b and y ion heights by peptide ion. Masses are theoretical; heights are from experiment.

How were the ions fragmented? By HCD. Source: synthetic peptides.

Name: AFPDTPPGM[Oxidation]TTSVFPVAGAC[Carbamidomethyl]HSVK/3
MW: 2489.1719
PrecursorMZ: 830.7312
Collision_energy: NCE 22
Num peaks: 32
147.11 1 y1
219.11 4 b2
246.18 1 y2
316.17 1 b3
333.21 1 y3
379.68 1 y7++
415.20 1 y8++
431.19 1 b4
470.27 1 y4
513.26 8 y10++
532.24 5 b5
586.80 3 y11++
629.29 1 b6
630.30 1 y5
636.33 1 y12++
679.85 1 y13++
701.34 1 y6
758.36 100 y7
780.90 1 y15++
829.40 2 y8
854.41 1 y16++
882.92 1 y17++
928.47 1 y9
931.45 3 y18++
979.98 21 y19++
1025.52 6 y10
1030.50 2 y20++
1088.01 1 y21++
1136.54 7 y22++
1172.59 1 y11
1318.60 1 b13
1465.67 1 b14

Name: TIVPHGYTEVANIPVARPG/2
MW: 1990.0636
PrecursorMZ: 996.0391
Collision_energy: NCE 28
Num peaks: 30
173.09 2 y2
215.14 29 b2
314.21 6 b3
329.19 3 y3
400.23 3 y4
411.26 2 b4
499.30 1 y5
548.32 5 b5
596.35 33 y6
605.34 4 b6
709.44 4 y7
768.40 3 b7
790.91 22 y15++
823.48 8 y8
839.44 100 y16++
888.97 16 y17++
894.52 14 y9
910.00 2 b17++
993.58 9 y10
998.49 2 b9
1097.56 3 b10
1122.63 7 y11
1168.60 1 b11
1223.67 17 y12
1282.64 3 b12
1386.74 11 y13
1395.73 5 b13
1443.76 29 y14
1580.82 5 y15
1677.87 13 y16

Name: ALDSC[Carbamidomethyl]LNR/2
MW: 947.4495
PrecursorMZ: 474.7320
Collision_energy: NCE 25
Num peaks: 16
175.12 2 y1
185.13 25 b2
281.64 1 y4++
289.16 5 y2
300.16 8 b3
325.16 1 y5++
382.67 3 y6++
387.19 1 b4
402.25 7 y3
439.21 6 y7++
547.22 1 b5
562.28 10 y4
649.31 27 y5
660.30 1 b6
764.34 100 y6
877.42 2 y7

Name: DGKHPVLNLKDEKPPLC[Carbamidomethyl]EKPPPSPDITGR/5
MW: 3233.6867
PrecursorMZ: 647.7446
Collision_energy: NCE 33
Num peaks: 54
173.06 1 b2
175.12 7 y1
232.14 2 y2
301.15 8 b3
317.67 5 b6++
329.68 71 y6++
333.19 22 y3
374.21 3 b7++
421.72 3 y8++
431.23 5 b8++
438.21 18 b4
446.27 43 y4
470.25 27 y9++
485.24 2 y13+++
487.77 4 b9++
518.77 42 y10++
524.62 5 b14+++
535.26 2 b5
551.82 4 b10++
555.29 5 y15+++
556.97 3 b15+++
561.30 41 y5
582.82 3 y11++
587.64 32 y16+++
594.67 2 b16+++
609.34 5 b11++
634.33 10 b6
647.34 2 y12++
658.35 100 y6
673.35 3 y18+++
673.86 3 b12++
691.03 5 b18+++
711.69 5 y19+++
727.36 14 y13++
733.72 6 b19+++
737.90 7 b13++
745.38 31 y7
747.41 9 b7
754.39 8 y20+++
766.08 6 b20+++
783.90 3 y14++
786.43 2 b14++
830.10 3 y22+++
830.78 3 b22+++
832.43 10 y15++
842.44 41 y8
859.79 3 b23+++
861.46 7 b8
880.95 22 y16++
939.49 20 y9
974.54 7 b9
1036.04 3 b18++
1036.54 25 y10
1474.80 2 b13

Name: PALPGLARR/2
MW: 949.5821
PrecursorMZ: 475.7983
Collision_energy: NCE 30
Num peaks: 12
169.10 100 b2
175.12 39 y1
282.18 32 b3
335.21 67 y6++
391.75 36 y7++
427.27 8 y8++
515.34 2 y4
572.36 4 y5
669.42 86 y6
776.48 11 b8
782.50 7 y7
853.54 7 y8

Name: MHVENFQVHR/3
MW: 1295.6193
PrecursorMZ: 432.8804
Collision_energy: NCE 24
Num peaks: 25
156.59 5 y2++
175.12 24 y1
206.13 15 y3++
269.11 75 b2
270.16 6 y4++
306.13 2 b5++
312.18 50 y2
343.69 13 y5++
368.18 16 b3
379.67 13 b6++
400.71 13 y6++
411.25 100 y3
465.23 15 y7++
497.22 10 b4
514.77 75 y8++
539.30 48 y4
561.76 2 b9++
583.30 56 y9++
611.26 65 b5
686.37 10 y5
758.33 29 b6
800.42 16 y6
886.39 12 b7
929.46 8 y7
985.46 2 b8

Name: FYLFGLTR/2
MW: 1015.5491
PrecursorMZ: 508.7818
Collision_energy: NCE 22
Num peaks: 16
175.12 1 y1
276.17 3 y2
297.17 1 y5++
311.14 74 b2
353.72 7 y6++
389.25 3 y3
424.22 24 b3
435.25 3 y7++
446.27 32 y4
571.29 3 b4
593.34 64 y5
628.31 1 b5
706.42 100 y6
741.40 1 b6
842.44 1 b7
869.49 8 y7

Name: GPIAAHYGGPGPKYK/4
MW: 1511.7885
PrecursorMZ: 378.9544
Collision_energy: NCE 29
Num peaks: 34
147.11 31 y1
155.08 75 b2
268.17 19 b3
296.68 3 y5++
310.18 25 y2
322.84 3 y9+++
339.20 3 b4
345.20 32 y6++
355.68 3 b7++
368.53 70 y10+++
373.71 21 y7++
384.20 16 b8++
392.20 33 y11+++
402.22 38 y8++
412.71 2 b9++
415.88 87 y12+++
438.27 7 y3
453.58 47 y13+++
461.23 6 b10++
483.76 68 y9++
485.93 3 y14+++
535.32 31 y4
547.30 5 b6
552.29 69 y10++
587.80 45 y11++
592.35 30 y5
623.32 100 y12++
679.86 5 y13++
689.40 16 y6
746.42 13 y7
767.38 2 b8
803.44 46 y8
824.40 5 b9
966.50 37 y9

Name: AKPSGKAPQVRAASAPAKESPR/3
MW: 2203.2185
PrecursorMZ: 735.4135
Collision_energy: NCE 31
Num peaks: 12
200.14 11 b2
359.20 3 y3
392.72 3 y7++
441.25 3 b5
687.38 48 y6
782.93 24 y15++
784.43 3 y7
818.45 20 y16++
882.50 3 y17++
911.01 15 y18++
954.52 21 y19++
1003.05 100 y20++

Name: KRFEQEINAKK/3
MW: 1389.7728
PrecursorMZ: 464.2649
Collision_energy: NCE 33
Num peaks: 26
147.11 83 y1
230.65 4 y4++
275.21 40 y2
281.16 16 b4++
285.20 7 b2
287.19 7 y5++
345.19 9 b5++
346.24 28 y3
409.71 36 b6++
432.27 4 b3
460.29 100 y4
466.25 13 b7++
480.26 1 y8++
523.27 19 b8++
558.79 9 b9++
561.31 36 b4
573.37 53 y5
622.84 8 b10++
631.85 25 y10++
689.37 23 b5
702.41 26 y6
818.42 59 b6
830.47 4 y7
931.50 8 b7
1045.54 9 b8
1116.58 9 b9

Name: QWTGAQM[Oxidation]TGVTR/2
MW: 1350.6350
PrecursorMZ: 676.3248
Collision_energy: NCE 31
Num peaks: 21
175.12 18 y1
276.17 32 y2
315.15 27 b2
375.24 6 y3
404.70 10 y7++
416.19 13 b3
432.26 31 y4
440.22 6 y8++
468.73 5 y9++
519.26 23 y10++
533.30 41 y5
544.25 3 b5
612.30 4 y11++
680.34 46 y6
808.40 50 y7
879.44 22 y8
920.39 1 b8
936.46 74 y9
977.41 4 b9
1037.50 100 y10
1223.58 5 y11

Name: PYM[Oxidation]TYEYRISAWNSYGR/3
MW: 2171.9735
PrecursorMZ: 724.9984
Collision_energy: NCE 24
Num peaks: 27
175.12 3 y1
261.12 37 b2
391.68 2 y6++
395.20 2 y3
408.16 28 b3
482.24 4 y4
509.21 8 b4
560.74 4 b8++
596.28 7 y5
605.31 3 y10++
617.28 6 b9++
660.80 7 b10++
672.27 3 b5
686.84 46 y11++
696.32 7 b11++
751.36 21 y12++
782.36 8 y6
789.36 4 b12++
801.31 8 b6
832.89 32 y13++
846.38 3 b13++
853.40 7 y7
883.42 70 y14++
940.43 5 y8
956.94 100 y15++
1038.47 46 y16++
1053.51 4 y9

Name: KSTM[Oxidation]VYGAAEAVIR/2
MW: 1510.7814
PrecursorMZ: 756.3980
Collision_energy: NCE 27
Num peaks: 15
175.12 18 y1
216.13 5 b2
458.31 8 y4
563.29 22 b5
587.35 8 y5
648.83 5 y12++
658.39 20 y6
726.35 22 b6
729.43 6 y7
786.45 75 y8
854.41 6 b8
949.51 100 y9
1048.58 45 y10
1296.66 7 y12
1383.69 20 y13

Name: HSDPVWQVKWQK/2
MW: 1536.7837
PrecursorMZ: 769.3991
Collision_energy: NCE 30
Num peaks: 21
225.10 67 b2
275.17 16 y2
340.13 100 b3
461.25 37 y3
536.25 23 b5
589.35 25 y4
599.84 8 y9++
632.32 6 b10++
688.41 14 y5
696.35 19 b11++
700.87 15 y11++
722.33 15 b6
816.47 16 y6
850.38 25 b7
949.45 34 b8
1002.55 18 y7
1077.55 23 b9
1198.67 95 y9
1263.63 6 b10
1313.70 33 y10
1400.73 20 y11